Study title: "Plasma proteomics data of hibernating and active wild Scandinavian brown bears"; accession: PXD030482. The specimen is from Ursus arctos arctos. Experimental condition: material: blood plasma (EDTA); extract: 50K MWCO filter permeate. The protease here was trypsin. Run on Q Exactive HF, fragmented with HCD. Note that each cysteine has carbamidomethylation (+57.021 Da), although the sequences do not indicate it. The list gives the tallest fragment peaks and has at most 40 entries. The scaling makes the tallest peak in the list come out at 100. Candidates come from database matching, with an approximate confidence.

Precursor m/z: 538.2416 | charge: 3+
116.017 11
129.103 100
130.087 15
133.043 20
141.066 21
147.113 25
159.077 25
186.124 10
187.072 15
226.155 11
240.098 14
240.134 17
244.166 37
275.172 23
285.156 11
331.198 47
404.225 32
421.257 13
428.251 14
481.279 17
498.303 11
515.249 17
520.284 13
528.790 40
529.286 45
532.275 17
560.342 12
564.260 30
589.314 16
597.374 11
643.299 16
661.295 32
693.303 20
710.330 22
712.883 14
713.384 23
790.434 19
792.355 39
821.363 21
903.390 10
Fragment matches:
129.10 y1-H2O
792.36 y7
404.23 b4
564.26 b5
147.11 y1
275.17 y3
821.36 b7
693.30 b6
133.04 C(cam) immonium
515.25 y5-NH3
532.28 y5
643.30 y6-H2O
130.09 y1-NH3
903.39 y8-NH3
186.12 b2
First choice: KGFACEQMEQEGAK (0.99)
Mass error: +0.5 ppm
Share of listed intensity explained: 44%
Bonds covered: 8 of 13
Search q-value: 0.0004
Measured neutral mass: 1611.703 Da
Stretches of unproven order: K1-G2, F3-A4, M8-E9, Q10-E11, G12-A13